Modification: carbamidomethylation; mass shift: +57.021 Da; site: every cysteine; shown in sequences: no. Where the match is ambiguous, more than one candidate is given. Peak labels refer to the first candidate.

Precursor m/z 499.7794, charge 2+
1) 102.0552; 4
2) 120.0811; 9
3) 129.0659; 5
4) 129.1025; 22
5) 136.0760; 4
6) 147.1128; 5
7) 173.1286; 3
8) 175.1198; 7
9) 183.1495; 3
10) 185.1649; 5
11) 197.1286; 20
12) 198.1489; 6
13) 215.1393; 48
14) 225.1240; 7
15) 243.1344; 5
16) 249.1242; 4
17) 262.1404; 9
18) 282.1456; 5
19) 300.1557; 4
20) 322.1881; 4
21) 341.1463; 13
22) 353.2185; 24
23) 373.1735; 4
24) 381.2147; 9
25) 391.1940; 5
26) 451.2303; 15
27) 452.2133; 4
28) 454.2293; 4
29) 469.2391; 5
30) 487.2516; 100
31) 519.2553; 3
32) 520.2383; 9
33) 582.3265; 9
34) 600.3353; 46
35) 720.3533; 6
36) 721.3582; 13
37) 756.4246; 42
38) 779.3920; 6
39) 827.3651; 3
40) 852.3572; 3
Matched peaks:
102.0552: a1
129.1025: y1-H2O
147.1128: y1
215.1393: a2
225.1240: b2-H2O
243.1344: b2
262.1404: y2
282.1456: b3-H2O
300.1557: b3
341.1463: internal PQD
373.1735: y3-NH3
381.2147: b4-H2O
454.2293: internal LPQD
469.2391: y4-H2O
487.2516: y4
582.3265: y5-H2O
600.3353: y5
756.4246: y7
Putative peptide: EIGVLPQDK
P(correct): 0.99
Chemical formula: C44H75N11O15
Calculated monoisotopic mass: 997.5444 Da
Explained intensity: 68%
Backbone bonds with an ion: 6 of 8
Source protein: Proline dehydrogenase (g.11201, A0A1B6GEX6)
Location: 529-537
Measured neutral mass: 997.544 Da
Stretches of unproven order: E1-I2, P6-Q7

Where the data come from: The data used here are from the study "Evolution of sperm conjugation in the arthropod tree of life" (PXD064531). The sample: organism: Cuerna striata; material: spermatostyles (pooled from several males); extract: SDS-PAGE gel slice, in-gel tryptic digest; fraction: gel slice 3. enzyme=trypsin. Spectrometer: Orbitrap Fusion Lumos.